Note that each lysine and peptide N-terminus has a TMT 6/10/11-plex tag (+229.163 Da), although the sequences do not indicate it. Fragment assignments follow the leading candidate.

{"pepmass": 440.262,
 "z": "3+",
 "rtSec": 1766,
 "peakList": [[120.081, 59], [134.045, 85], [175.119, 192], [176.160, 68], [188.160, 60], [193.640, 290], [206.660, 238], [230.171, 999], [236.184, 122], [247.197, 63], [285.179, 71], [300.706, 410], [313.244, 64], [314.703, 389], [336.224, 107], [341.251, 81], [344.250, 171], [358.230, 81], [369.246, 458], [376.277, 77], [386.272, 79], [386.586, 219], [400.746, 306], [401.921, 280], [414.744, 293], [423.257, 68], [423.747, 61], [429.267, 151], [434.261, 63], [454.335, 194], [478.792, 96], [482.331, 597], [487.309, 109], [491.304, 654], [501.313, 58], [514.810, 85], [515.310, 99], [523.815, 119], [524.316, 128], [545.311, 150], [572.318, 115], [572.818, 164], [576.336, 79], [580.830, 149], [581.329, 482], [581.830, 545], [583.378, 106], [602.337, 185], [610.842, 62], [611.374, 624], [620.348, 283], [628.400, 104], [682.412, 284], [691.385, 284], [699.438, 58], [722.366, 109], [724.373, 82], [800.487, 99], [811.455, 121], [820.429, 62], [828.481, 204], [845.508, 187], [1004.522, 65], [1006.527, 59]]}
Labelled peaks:
y1	376.277
y2	491.304
y3	620.348
y4	691.385
y5	820.429
b1	386.272
b1(2+)	193.640
b3	628.400
b3(2+)	314.703
b4	699.438
b5	828.481
b5(2+)	414.744
y3-H2O	602.337
b2-NH3	482.331
b3-NH3	611.374
b4-NH3	682.412
b5-NH3	811.455
a5	800.487
parent-H2O(3+)	434.261
cleaved tag	230.171
Match: RLEAEDK (fair)

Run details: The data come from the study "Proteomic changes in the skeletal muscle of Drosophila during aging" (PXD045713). The sample originates from Drosophila melanogaster. Experimental condition: run type: fraction series; strain: w1118; material: thorax (skeletal muscle), male; mixed conditions: age 1 week and 8 weeks; fraction: 9. Digested with trypsin. Fragmentation by HCD; spectra measured on Orbitrap Fusion.